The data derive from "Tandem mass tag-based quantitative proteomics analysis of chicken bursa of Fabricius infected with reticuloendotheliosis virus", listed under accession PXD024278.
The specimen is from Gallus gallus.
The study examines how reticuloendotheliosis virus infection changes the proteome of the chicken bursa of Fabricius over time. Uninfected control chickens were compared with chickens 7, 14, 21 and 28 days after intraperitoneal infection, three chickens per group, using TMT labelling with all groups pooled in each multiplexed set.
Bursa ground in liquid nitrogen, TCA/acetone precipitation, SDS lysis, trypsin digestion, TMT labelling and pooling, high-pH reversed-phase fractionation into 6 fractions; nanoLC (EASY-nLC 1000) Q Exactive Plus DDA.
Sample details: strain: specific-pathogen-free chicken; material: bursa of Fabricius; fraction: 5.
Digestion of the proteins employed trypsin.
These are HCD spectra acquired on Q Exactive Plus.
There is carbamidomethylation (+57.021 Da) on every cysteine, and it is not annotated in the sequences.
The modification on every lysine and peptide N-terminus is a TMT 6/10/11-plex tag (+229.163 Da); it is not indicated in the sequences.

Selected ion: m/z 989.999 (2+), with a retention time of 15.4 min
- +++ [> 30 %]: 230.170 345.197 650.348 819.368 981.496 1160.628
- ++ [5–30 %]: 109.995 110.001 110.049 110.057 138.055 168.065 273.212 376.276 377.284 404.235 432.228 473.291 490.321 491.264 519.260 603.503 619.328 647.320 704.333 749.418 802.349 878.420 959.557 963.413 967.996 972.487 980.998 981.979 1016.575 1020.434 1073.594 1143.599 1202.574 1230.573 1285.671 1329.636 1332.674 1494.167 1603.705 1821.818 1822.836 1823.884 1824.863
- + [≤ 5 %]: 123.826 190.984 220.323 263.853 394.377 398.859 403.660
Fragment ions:
230.170: intact tag
345.197: b1
376.276: y1
404.235: a2
432.228: b2
473.291: y2-NH3
490.321: y2
491.264: a3
519.260: b3
619.328: a4
647.320: b4
650.348: y3
704.333: b5
749.418: y4
802.349: b6-NH3
819.368: b6
959.557: y6
963.413: b8
980.998: parent-H2O²⁺
981.496: parent-NH3²⁺
1016.575: y7
1020.434: b9
1073.594: y8
1143.599: y9-NH3
1160.628: y9
1230.573: b11
1329.636: b12
1332.674: y11
1603.705: b14
ID: DSSQGDSGGPLVCNK
Confidence in the match: almost certain, 99%
Formula: C75[13C]8H137N21[15N]2O30S
Intensity explained: 74%
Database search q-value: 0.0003
Source protein: Cathepsin G (CTSG, A0A8V1A7C1)
Protein's organism: Gallus gallus